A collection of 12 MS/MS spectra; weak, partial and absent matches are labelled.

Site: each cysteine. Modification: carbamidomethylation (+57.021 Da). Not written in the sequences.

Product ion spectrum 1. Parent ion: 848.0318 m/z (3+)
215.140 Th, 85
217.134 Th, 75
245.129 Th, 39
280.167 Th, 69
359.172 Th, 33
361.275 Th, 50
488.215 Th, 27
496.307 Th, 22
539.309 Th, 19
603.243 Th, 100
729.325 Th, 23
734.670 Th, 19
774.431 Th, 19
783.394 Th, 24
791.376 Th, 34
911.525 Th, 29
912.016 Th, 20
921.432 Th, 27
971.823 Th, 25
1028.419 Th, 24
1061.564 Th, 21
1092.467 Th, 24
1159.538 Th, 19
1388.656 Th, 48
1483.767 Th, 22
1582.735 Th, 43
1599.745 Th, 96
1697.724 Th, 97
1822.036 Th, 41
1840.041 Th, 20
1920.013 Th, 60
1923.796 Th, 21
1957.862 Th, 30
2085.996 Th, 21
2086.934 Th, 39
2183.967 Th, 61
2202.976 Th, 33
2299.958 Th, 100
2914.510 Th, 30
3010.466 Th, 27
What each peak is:
215.14  a2
359.17  internal-PFN
361.28  y3
488.22  internal-PFNE
603.24  internal-PFNED
783.39  y7
1028.42  y18 2+
1388.66  y13-H3PO4
1599.75  y15-H3PO4
1697.72  y15
1923.80  y17-H2O
1957.86  y18-H3PO4
2299.96  y20
Best hit: EIPFNEDPNPNTHS[Phospho]SGPST[Phospho]PLK[Label:2H(4)]
Reliability: 25%
Runners-up: EIPFNEDPNPNTHSS[Phospho]GPST[Phospho]PLK[Label:2H(4)] (20%); EIPFNEDPNPNTHS[Phospho]SGPS[Phospho]TPLK[Label:2H(4)] (15%); EIPFNEDPNPNT[Phospho]HSSGPST[Phospho]PLK[Label:2H(4)] (10%)
The doubt is over which residue is modified.

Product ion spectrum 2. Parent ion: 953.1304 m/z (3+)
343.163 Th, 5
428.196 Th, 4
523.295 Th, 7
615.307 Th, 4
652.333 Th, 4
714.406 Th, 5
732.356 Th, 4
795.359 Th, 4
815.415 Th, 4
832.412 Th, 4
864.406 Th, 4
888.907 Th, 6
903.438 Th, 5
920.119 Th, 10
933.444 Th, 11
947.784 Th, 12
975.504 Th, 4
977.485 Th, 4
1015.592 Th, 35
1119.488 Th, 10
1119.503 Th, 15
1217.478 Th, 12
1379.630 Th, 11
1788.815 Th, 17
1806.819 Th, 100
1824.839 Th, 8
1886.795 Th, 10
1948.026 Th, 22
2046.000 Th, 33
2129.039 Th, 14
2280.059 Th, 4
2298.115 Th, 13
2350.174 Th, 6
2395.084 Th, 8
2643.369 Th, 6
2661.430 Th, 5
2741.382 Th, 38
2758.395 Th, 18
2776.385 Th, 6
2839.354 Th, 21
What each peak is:
343.16  b3
714.41  b7-H3PO4
732.36  y13 2+
795.36  b7-NH3
832.41  y15 2+
1015.59  y9
1948.03  y19-H3PO4
2046.00  y19
2129.04  y20-H3PO4
Best hit: QDVVGK[Label:2H(4)]T[Phospho]PPSTTVGSHS[Phospho]PPETPVLTR[Label:13C(6)]
Reliability: 55%
Runners-up: QDVVGK[Label:2H(4)]T[Phospho]PPSTTVGS[Phospho]HSPPETPVLTR[Label:13C(6)] (5%)
The doubt is over which residue is modified.

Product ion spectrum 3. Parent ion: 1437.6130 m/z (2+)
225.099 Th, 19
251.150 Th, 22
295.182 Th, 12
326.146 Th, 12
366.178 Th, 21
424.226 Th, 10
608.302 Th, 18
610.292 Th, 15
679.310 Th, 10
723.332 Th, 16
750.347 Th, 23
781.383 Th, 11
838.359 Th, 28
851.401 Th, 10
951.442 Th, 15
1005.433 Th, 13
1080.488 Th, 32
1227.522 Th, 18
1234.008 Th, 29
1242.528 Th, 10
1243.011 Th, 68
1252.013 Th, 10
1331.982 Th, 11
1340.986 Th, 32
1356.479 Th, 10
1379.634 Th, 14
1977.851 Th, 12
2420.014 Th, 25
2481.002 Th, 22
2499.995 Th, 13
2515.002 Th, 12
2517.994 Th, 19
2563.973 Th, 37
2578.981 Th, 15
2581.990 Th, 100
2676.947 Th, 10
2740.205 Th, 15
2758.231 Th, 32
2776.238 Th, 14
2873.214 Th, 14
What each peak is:
225.10  b2
326.15  b3
781.38  b8-H2O
851.40  y7
1977.85  y18-H3PO4
Best hit: SHTVTTTASSFAENFSTSS[Phospho]SSFAYDR[Label:13C(6)]
Reliability: 15%
Runners-up: SHTVTTTASSFAENFS[Phospho]TSSSSFAYDR[Label:13C(6)] (10%); SHTVTTTASSFAENFSTS[Phospho]SSSFAYDR[Label:13C(6)] (10%); SHTVTTTASSFAENFST[Phospho]SSSSFAYDR[Label:13C(6)] (10%)
The doubt is over which residue is modified.

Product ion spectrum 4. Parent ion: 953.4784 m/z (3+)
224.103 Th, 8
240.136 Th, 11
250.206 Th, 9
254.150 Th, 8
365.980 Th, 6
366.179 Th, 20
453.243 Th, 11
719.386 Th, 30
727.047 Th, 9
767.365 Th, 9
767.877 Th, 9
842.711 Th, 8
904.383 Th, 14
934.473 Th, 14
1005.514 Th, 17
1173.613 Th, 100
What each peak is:
240.14  internal-AAP
254.15  b3-H2O
453.24  internal-PAGGAV
719.39  y7
934.47  y10
1005.51  y11
1173.61  y13
Best hit: LASVPAGGAVAVSAAPGS[Phospho]AAPAAGSAPAAAEEK[Label:2H(4)]
Reliability: 20%
Runners-up: LAS[Phospho]VPAGGAVAVSAAPGSAAPAAGSAPAAAEEK[Label:2H(4)] (20%); LASVPAGGAVAVS[Phospho]AAPGSAAPAAGSAPAAAEEK[Label:2H(4)] (15%)
The doubt is over which residue is modified.

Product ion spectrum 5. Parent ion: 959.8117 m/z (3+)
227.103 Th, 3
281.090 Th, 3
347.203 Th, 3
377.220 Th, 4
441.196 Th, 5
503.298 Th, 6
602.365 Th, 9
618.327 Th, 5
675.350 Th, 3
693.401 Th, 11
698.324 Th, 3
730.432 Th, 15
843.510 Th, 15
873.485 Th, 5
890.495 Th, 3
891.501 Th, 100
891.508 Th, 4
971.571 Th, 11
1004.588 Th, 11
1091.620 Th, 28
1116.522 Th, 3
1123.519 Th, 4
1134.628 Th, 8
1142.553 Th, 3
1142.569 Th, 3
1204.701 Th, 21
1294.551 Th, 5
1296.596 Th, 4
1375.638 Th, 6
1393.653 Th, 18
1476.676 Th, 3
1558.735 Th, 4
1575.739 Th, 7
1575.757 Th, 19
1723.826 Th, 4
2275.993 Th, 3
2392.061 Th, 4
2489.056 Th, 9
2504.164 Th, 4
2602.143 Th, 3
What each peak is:
281.09  b2
347.20  y7 2+
377.22  b4-H3PO4
618.33  b7-H3PO4
675.35  b8-H3PO4
693.40  y7
873.49  y9-H2O
891.50  y9
1004.59  y10
1091.62  y11
1142.55  b12-H3PO4
1204.70  y12
1476.68  b15-H3PO4
1575.76  b16-H3PO4
Best hit: VT[Phospho]PPPGSGPQNQYGNVLSLPTPTSGLGR[Label:13C(6)]
Reliability: 85%

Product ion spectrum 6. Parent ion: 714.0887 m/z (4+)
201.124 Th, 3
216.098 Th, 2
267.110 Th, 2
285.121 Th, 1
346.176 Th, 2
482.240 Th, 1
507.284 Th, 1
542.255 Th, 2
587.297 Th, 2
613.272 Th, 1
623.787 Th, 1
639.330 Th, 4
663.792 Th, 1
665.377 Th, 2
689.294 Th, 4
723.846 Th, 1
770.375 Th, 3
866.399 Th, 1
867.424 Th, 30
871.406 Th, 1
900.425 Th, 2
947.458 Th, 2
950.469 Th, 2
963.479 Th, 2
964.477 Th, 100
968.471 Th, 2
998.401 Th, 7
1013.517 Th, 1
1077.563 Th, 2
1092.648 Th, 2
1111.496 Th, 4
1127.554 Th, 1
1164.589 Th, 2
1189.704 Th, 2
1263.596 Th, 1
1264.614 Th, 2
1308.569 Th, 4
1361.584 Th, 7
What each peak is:
201.12  b2
216.10  internal-NT
346.18  b3-H2O
623.79  b11 2+
639.33  y5
770.38  y6
867.42  y7
947.46  y8-NH3
950.47  b9-H3PO4
964.48  y8
1077.56  y9
1164.59  y10
1263.60  b12-H3PO4
1361.58  b12
Best hit: LSYPPHSVS[Phospho]PTDINTSLPPMSSFHR[Label:13C(6)]
Reliability: 60%
Runners-up: LSYPPHS[Phospho]VSPTDINTSLPPMSSFHR[Label:13C(6)] (15%); LSYPPHSVSPT[Phospho]DINTSLPPMSSFHR[Label:13C(6)] (15%)
The doubt is over which residue is modified.

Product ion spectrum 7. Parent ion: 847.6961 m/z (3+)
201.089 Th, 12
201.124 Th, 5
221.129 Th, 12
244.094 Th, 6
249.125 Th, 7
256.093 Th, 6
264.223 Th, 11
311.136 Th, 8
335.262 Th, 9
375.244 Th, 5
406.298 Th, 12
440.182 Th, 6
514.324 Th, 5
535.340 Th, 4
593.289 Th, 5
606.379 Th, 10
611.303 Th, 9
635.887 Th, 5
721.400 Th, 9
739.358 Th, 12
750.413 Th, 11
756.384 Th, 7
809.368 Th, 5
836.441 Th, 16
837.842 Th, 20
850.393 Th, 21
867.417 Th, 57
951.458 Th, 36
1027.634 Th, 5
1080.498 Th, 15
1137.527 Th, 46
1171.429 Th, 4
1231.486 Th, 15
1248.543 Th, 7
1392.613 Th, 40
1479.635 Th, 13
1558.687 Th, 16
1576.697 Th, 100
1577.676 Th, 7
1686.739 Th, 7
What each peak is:
201.09  internal-AE
221.13  a2
244.09  internal-DQ
249.13  b2
264.22  y2
335.26  y3
406.30  y4
535.34  y5
593.29  b5-H2O
606.38  y6
611.30  b5
721.40  y7
739.36  b6
836.44  y8
837.84  y16 2+
850.39  b7-NH3
867.42  b7
951.46  y9
1080.50  y10
1137.53  y11
1248.54  y12-H2O
1392.61  y14-H3PO4
1479.64  y15-H3PO4
1576.70  y16-H3PO4
Best hit: FTDK[Label:2H(4)]DQQPSGS[Phospho]EGEDDDAEAALK[Label:2H(4)]
Reliability: 70%
Runners-up: FTDK[Label:2H(4)]DQQPS[Phospho]GSEGEDDDAEAALK[Label:2H(4)] (25%)
The doubt is over which residue is modified.

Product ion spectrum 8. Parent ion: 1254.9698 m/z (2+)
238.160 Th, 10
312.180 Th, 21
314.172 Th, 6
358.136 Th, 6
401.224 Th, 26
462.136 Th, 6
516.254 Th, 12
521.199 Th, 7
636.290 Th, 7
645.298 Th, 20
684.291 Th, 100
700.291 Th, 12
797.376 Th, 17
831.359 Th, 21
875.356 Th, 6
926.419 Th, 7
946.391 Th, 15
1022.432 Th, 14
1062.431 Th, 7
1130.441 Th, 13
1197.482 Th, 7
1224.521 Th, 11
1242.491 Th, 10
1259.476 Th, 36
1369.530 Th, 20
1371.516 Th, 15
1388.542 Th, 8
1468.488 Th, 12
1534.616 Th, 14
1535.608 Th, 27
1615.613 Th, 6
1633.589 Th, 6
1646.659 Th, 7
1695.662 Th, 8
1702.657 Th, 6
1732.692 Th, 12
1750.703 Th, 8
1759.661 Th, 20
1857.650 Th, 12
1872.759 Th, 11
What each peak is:
312.18  y2
358.14  b4-H2O
521.20  b5-H2O
684.29  y5
797.38  y6
926.42  y7
1224.52  y11-H3PO4
1468.49  b14
1615.61  y14-H3PO4
1702.66  y15-H3PO4
1759.66  y16-H3PO4
1857.65  y16
1872.76  y17-H3PO4
Best hit: SNSSYLGSDEM[Oxidation]GS[Phospho]GDELPCDMR[Label:13C(6)]
Reliability: 98%

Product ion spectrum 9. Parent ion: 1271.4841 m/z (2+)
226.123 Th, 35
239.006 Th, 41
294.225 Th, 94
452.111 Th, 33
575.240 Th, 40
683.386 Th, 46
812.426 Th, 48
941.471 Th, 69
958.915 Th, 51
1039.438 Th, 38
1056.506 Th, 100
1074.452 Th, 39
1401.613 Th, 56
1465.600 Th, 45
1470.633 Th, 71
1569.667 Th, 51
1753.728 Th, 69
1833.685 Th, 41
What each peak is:
226.12  b3-H3PO4
294.23  y2
575.24  b6-H3PO4
683.39  y5
812.43  y6
941.47  y7
1056.51  y8
1401.61  y11
1470.63  y12-H3PO4
Best hit: T[Phospho]AAGEYDSVS[Phospho]ESEDEEM[Oxidation]LEIR[Label:13C(6)]
Reliability: 60%
Runners-up: TAAGEYDS[Phospho]VS[Phospho]ESEDEEM[Oxidation]LEIR[Label:13C(6)] (10%); T[Phospho]AAGEYDSVSES[Phospho]EDEEM[Oxidation]LEIR[Label:13C(6)] (10%); TAAGEY[Phospho]DSVS[Phospho]ESEDEEM[Oxidation]LEIR[Label:13C(6)] (5%)
The doubt is over which residue is modified.

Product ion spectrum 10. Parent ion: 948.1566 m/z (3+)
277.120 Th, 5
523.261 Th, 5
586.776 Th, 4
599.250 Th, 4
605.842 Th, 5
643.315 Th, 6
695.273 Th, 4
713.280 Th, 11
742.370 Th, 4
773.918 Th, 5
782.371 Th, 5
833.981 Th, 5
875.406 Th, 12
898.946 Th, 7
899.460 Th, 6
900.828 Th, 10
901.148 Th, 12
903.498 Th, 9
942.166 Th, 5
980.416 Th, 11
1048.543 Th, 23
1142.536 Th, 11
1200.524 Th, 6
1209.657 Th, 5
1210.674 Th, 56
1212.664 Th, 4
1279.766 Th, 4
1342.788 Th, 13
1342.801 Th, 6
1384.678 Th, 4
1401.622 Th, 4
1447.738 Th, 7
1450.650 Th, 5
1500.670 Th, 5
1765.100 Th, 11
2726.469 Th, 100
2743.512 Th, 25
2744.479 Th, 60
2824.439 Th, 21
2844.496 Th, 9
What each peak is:
523.26  b5
782.37  b14 2+
875.41  b8
942.17  parent-H2O 3+
1048.54  y9
1142.54  b11-H3PO4
1212.66  y22-H3PO4 2+
1279.77  y11
1450.65  b13
Best hit: R[Label:13C(6)]TGSDHTNPTS[Phospho]PLLVK[Label:2H(4)]PSDLLEENK[Label:2H(4)]
Reliability: 75%
Runners-up: R[Label:13C(6)]TGSDHTNPT[Phospho]SPLLVK[Label:2H(4)]PSDLLEENK[Label:2H(4)] (15%)
The doubt is over which residue is modified.

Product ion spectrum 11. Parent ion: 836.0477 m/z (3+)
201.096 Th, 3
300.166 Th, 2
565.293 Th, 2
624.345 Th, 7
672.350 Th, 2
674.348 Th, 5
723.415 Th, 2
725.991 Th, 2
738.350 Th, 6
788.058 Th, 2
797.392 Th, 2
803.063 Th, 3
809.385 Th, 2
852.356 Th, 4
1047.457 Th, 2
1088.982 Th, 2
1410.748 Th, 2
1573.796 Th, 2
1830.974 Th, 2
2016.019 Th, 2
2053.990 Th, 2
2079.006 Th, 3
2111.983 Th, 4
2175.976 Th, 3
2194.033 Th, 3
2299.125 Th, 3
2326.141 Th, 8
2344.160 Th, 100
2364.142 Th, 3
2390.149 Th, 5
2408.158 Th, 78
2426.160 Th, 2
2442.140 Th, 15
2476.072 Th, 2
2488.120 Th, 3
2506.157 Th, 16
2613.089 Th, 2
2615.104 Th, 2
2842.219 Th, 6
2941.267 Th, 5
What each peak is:
674.35  y5-CH4SO
738.35  y5
1047.46  y8
1088.98  y17 2+
1410.75  y12-CH4SO
2079.01  y17-H3PO4
2194.03  y18-H3PO4
Best hit: TLDS[Phospho]DEER[Label:13C(6)]PR[Label:13C(6)]PAPPDWSHM[Oxidation]R[Label:13C(6)]
Reliability: 45%
Runners-up: T[Phospho]LDSDEER[Label:13C(6)]PR[Label:13C(6)]PAPPDWSHM[Oxidation]R[Label:13C(6)] (5%); TLDSDEER[Label:13C(6)]PR[Label:13C(6)]PAPPDWS[Phospho]HM[Oxidation]R[Label:13C(6)] (5%)
The doubt is over which residue is modified.

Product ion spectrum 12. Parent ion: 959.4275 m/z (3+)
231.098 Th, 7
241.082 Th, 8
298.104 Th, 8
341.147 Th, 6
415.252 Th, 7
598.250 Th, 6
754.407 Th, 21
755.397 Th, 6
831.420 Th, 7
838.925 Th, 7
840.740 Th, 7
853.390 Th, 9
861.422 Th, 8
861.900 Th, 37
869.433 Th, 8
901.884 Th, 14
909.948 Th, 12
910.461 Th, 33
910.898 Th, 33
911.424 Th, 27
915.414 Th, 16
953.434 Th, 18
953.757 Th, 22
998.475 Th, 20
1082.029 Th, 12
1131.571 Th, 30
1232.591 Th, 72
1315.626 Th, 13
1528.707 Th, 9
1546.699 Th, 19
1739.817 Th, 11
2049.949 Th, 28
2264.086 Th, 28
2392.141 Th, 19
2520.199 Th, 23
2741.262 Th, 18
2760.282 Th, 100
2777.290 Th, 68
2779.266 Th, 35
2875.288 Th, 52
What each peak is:
231.10  a2
241.08  b2-H2O
298.10  b3-H2O
415.25  y3
598.25  b6-H2O
754.41  y7
838.93  y15-H3PO4 2+
869.43  y8
953.43  parent-H2O 3+
953.76  parent-NH3 3+
998.48  y9
1082.03  y19-H3PO4 2+
1232.59  y11
1315.63  y12-H3PO4
1546.70  b14-H3PO4
2049.95  y18-H3PO4
2264.09  y20-H3PO4
2392.14  y21-H3PO4
2520.20  y23-H3PO4
Best hit: EEGAQTLEEDR[Label:13C(6)]AQT[Phospho]PHEDGGPQPHR[Label:13C(6)]
Reliability: 99%

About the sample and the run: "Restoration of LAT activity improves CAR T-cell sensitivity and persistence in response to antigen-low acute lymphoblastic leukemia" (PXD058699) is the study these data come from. Sample species: Homo sapiens. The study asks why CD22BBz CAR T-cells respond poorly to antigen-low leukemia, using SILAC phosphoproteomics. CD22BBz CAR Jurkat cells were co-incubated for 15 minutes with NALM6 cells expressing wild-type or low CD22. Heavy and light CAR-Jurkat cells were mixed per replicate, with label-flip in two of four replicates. Cleaved with trypsin. Spectra were acquired on Q Exactive HF-X. Fragments with a clear isotope pattern were recalculated as singly charged ions.